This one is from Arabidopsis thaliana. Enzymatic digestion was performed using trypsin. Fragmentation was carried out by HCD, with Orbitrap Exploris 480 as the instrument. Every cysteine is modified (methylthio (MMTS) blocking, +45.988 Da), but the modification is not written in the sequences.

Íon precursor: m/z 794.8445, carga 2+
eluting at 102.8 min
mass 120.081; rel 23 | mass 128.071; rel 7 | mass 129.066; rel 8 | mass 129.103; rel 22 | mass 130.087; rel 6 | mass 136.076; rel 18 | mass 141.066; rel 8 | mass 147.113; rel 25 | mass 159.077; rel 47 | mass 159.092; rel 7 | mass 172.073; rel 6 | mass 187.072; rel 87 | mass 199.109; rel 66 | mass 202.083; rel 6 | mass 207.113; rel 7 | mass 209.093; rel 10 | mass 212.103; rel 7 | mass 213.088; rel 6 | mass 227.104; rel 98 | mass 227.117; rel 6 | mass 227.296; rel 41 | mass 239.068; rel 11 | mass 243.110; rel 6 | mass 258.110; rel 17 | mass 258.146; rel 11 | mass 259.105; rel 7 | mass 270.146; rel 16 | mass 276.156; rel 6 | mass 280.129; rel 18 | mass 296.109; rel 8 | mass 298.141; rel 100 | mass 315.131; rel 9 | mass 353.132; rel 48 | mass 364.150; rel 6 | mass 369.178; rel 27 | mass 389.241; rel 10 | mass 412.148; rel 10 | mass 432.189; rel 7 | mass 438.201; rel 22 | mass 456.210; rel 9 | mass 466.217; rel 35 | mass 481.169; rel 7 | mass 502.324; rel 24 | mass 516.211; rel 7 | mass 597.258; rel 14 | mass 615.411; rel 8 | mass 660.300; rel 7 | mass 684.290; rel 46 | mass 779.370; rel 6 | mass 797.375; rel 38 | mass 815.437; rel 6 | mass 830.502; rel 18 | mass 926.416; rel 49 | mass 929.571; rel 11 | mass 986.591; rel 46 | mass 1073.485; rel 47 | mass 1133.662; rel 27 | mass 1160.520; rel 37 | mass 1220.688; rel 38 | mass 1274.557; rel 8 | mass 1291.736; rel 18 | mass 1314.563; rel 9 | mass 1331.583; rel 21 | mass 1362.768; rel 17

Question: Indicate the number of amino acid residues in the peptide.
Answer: The peptide has 15 residues.

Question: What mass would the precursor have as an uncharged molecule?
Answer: It comes to 1587.674 Da, via (m/z − 1.00728) × 2.

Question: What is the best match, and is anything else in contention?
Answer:
1. DAAGNSFELSMIGCK: 99%

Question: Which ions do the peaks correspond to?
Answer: 120.081 [immonium F]; 129.066 [int AG]; 129.103 [y1-H2O+]; 130.087 [y1-NH3+]; 147.113 [y1+]; 159.077 [a2+]; 172.073 [int GN]; 187.072 [b2+]; 202.083 [int NS]; 243.110 [int AGN]; 258.110 [b3+]; 259.105 [int GNS]; 296.109 [y2+]; 315.131 [b4+]; 353.132 [y3+]; 364.150 [int SFE]; 412.148 [b5-NH3+]; 466.217 [y4+]; 516.211 [b6+]; 597.258 [y5+]; 684.290 [y6+]; 779.370 [y7-H2O+]; 797.375 [y7+]; 926.416 [y8+]; 1073.485 [y9+]; 1160.520 [y10+]; 1274.557 [y11+]; 1314.563 [y12-NH3+]; 1331.583 [y12+]

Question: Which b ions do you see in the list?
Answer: b2, b3, b4 and b6.